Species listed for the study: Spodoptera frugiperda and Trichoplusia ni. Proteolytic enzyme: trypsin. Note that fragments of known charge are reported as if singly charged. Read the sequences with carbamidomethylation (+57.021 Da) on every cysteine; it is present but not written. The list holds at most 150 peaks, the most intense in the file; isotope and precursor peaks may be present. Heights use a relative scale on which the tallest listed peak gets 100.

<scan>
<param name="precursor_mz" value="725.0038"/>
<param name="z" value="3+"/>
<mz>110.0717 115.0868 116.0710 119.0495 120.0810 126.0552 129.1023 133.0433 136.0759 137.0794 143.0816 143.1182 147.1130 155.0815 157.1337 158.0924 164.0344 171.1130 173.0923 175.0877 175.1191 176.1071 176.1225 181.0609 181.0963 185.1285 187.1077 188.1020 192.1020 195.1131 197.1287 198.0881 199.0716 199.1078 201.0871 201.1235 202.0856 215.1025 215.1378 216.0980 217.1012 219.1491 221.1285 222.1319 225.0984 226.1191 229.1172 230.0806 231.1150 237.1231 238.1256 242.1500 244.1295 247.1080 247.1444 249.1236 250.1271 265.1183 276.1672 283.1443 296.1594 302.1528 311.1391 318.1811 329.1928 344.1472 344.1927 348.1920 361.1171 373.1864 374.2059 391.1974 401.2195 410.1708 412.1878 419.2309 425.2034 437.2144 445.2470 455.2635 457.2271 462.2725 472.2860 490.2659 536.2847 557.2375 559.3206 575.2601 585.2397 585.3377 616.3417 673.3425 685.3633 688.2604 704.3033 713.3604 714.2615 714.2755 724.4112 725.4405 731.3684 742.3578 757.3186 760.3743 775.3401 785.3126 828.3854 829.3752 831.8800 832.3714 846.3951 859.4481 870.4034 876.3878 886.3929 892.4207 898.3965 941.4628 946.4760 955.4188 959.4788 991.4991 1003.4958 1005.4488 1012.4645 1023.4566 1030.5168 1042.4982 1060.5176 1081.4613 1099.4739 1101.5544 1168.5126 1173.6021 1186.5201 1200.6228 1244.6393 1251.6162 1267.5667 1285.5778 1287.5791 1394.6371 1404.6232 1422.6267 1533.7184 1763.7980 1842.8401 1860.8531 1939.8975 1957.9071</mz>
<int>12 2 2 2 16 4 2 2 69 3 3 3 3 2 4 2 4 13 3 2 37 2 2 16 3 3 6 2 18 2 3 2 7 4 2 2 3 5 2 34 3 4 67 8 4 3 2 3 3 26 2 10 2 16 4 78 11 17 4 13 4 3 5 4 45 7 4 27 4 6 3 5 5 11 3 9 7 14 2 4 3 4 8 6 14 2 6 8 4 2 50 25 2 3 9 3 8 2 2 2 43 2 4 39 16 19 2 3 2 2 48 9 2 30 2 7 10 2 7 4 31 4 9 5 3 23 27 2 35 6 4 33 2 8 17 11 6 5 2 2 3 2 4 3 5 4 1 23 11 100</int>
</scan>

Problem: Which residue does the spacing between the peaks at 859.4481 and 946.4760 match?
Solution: Gap of 87.0279 observed, consistent with residue mass 87.0320 for serine (S).

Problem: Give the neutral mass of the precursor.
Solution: (m/z − 1.00728) × 3 = 2171.990 Da.

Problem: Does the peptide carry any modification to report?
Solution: No modifications to list.

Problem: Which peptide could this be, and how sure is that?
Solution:
- SQPPTECEALGGSVSHVFDR (prob. 0.99)

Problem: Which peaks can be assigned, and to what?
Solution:
mz,ion
110.07,imm H
120.08,imm F
133.04,imm C(cam)
158.09,y1-NH3+
175.12,y1+
176.12,y1+ 13C
188.10,a2+
198.09,b2-H2O+
199.07,b2-NH3+
216.10,b2+
217.10,b2+ 13C
226.12,int. GSV-H2O
242.15,int. ALG
244.13,int. GSV
296.16,int. PPT
361.12,int. CEA
425.20,int. PPTE
437.21,y3+
536.28,y4+
673.34,y5+
688.26,int. PTECEA
714.28,int. PPTECE
742.36,y6-H2O+
760.37,y6+
831.88,y15++
859.45,y7+
946.48,y8+
1003.50,y9+
1042.50,y10-H2O+
1060.52,y10+
1173.60,y11+
1244.64,y12+
1533.72,y14+
1763.80,y16+
1842.84,y17-H2O+
1860.85,y17+
1939.90,y18-H2O+
1957.91,y18+